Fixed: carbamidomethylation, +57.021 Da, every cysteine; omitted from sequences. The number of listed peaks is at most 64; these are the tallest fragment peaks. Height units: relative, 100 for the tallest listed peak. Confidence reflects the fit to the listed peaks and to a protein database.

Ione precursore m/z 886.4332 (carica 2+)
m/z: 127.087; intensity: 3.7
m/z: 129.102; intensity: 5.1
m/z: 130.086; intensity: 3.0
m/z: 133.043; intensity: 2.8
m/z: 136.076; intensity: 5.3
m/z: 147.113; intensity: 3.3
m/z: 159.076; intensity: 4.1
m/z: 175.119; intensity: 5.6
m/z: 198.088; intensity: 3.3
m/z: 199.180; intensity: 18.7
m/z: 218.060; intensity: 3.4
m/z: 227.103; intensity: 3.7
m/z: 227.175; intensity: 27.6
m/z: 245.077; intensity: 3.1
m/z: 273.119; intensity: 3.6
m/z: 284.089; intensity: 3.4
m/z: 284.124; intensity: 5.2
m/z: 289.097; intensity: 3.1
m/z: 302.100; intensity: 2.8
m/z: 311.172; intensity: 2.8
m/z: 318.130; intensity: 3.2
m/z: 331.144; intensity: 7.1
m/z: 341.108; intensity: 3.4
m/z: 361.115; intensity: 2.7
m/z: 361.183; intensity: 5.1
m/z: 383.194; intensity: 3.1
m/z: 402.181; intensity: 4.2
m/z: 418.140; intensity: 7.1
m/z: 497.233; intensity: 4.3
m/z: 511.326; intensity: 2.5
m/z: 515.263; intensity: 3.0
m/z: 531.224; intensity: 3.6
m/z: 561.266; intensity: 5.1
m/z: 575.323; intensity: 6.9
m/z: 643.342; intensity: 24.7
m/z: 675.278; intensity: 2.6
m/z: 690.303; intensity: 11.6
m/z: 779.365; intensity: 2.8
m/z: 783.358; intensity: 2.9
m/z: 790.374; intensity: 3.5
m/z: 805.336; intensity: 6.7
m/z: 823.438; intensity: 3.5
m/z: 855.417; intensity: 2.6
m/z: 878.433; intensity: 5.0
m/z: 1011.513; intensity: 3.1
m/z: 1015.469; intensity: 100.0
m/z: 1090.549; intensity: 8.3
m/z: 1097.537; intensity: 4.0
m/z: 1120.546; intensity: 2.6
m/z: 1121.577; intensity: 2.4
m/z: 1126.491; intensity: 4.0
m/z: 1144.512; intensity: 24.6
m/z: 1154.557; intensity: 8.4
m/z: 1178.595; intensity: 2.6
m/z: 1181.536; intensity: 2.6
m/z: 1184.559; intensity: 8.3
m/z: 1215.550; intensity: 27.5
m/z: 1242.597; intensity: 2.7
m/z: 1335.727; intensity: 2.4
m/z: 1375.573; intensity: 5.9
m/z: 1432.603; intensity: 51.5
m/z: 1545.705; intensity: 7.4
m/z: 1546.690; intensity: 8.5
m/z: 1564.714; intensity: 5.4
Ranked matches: {"LLIGCAEPLDEAEGER": "99%"}
Modified residues: only the fixed ones; Elemental formula: C74H122N20O28S; Calculated mass: 1770.8458 Da; Precursor mass error: +3.4 ppm; Intensity explained: 63%; Bond coverage: 11 of 15; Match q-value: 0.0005; Observed mass: 1770.852 Da
Assignments: 175.12 y1 +R | 361.18 y3 +GE | 561.27 y5 +AE | 690.30 y6 +E | 805.34 y7 +D | 1015.47 y9 +PL | 1144.51 y10 +E | 1215.55 y11 +A | 1375.57 y12 +C | 1432.60 y13 +G | 227.18 b2 +LL | 1126.49 y10-H2O | 199.18 a2 | 218.06 int(GC) | 227.10 int(EP) | 245.08 int(DE) | 289.10 int(GCA) | 331.14 int(IGC) | 361.12 int(CAE) | 402.18 int(IGCA) | 418.14 int(GCAE) | 133.04 C(cam) immonium

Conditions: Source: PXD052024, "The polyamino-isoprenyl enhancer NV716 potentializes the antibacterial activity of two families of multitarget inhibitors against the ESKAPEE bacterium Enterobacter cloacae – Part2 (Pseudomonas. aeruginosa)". Species: Pseudomonas aeruginosa BWHPSA046. Sample conditions: strain: PAO1; material: total cell lysate; extract: streptavidin enrichment of desthiobiotin-clicked proteins. Digestion was done with trypsin. The mass spectrometer used for acquisition was Q Exactive Plus. Multiply charged fragments may be listed at their singly charged m/z, since the data were charge-deconvoluted.